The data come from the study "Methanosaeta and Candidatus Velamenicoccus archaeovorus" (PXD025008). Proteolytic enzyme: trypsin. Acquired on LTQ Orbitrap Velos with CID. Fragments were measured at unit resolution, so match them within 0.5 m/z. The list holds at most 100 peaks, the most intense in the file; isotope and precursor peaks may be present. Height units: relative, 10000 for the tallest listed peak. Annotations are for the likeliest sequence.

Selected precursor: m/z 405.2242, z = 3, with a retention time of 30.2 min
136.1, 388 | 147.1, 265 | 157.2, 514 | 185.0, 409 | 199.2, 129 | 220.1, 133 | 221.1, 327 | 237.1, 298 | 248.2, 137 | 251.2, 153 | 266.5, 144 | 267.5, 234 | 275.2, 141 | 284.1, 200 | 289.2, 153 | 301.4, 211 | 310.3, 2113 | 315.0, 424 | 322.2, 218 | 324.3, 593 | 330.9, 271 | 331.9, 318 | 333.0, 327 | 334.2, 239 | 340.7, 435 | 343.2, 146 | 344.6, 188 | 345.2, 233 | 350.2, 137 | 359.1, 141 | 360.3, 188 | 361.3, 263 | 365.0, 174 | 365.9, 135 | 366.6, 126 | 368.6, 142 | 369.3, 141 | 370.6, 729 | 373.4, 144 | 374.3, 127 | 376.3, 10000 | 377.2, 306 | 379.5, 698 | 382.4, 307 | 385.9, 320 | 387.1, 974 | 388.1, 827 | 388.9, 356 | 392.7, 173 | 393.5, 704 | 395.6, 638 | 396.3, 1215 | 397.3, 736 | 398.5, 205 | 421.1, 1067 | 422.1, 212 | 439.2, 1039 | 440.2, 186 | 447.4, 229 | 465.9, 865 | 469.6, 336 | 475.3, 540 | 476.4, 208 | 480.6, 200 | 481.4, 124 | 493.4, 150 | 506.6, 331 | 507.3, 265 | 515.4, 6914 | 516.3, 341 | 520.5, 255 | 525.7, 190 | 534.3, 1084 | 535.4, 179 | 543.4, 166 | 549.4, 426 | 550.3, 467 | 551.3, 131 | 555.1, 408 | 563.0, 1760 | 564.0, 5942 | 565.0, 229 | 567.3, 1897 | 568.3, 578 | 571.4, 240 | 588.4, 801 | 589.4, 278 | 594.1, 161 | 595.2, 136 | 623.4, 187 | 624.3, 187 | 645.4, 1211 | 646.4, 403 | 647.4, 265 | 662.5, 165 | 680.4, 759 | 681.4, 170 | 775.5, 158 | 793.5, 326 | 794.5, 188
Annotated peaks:
| m/z | ion |
|---|---|
| 136.1 | imm Y |
| 147.1 | y1 |
| 185.0 | b2 |
| 340.7 | y5++ |
| 376.3 | y9+++ |
| 439.2 | y3 |
| 440.2 | y3 isotope |
| 465.9 | y7++ |
| 515.4 | y8++ |
| 534.3 | b5 or b9++ |
| 550.3 | y4-NH3 |
| 551.3 | y4-NH3 isotope |
| 564.0 | y9++ |
| 567.3 | y4 |
| 568.3 | y4 isotope |
| 680.4 | y5 |
| 681.4 | y5 isotope |
| 793.5 | y6 |
| 794.5 | y6 isotope |
Proposed sequence: SPVHILQYEK, probability 0.99
Calculated mass: 1212.6503 Da
Precursor error: +0.4 ppm
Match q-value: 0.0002
Order not shown by the fragments: Y8-E9